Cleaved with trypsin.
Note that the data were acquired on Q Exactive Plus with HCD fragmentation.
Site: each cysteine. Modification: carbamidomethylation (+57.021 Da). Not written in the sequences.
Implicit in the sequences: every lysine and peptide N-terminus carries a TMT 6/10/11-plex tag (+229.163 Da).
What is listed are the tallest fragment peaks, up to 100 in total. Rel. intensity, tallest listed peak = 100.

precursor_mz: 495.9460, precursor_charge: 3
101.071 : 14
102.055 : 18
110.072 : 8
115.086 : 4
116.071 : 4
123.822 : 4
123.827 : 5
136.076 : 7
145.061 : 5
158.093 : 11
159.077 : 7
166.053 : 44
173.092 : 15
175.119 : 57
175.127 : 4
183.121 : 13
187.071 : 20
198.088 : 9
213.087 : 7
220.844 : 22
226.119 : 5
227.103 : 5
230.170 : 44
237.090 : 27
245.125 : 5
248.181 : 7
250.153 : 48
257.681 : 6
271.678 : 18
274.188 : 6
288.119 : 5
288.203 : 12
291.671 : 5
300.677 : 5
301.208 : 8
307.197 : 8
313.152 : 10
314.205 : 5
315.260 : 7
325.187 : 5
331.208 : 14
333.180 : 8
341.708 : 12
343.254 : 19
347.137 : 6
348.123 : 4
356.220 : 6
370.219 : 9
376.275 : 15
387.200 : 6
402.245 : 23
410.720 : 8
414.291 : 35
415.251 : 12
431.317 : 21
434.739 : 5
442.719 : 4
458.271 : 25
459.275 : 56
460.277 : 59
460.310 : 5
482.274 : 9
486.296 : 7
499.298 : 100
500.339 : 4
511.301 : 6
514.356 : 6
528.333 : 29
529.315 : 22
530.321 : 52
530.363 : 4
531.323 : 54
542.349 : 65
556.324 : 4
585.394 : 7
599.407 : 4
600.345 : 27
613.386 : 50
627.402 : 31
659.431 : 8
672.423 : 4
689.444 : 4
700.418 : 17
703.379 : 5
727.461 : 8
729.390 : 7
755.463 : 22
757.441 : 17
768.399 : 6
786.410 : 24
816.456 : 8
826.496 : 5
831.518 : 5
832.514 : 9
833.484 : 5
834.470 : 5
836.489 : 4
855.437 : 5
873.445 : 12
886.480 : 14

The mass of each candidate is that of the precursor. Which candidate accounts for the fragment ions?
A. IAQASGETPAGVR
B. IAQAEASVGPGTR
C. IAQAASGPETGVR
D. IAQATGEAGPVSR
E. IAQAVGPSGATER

A = IAQASGETPAGVR.

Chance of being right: 0.99
Ion assignments: 101.071 (Q immonium) | 102.055 (E immonium) | 158.093 (y1-NH3) | 175.119 (y1) | 226.119 (int(PAG)) | 230.170 (whole tag) | 250.153 (y5++) | 274.188 (y2) | 288.119 (int(GET)) | 291.671 (y6-H2O++) | 300.677 (y6++) | 315.260 (a1) | 325.187 (int(PAGV)) | 331.208 (y3) | 343.254 (b1) | 402.245 (y4) | 414.291 (b2) | 482.274 (y5-NH3) | 499.298 (y5) | 514.356 (a3) | 542.349 (b3) | 585.394 (a4) | 600.345 (y6) | 613.386 (b4) | 672.423 (a5) | 700.418 (b5) | 729.390 (y7) | 757.441 (b6) | 768.399 (y8-H2O) | 786.410 (y8) | 855.437 (y9-H2O) | 873.445 (y9) | 886.480 (b7)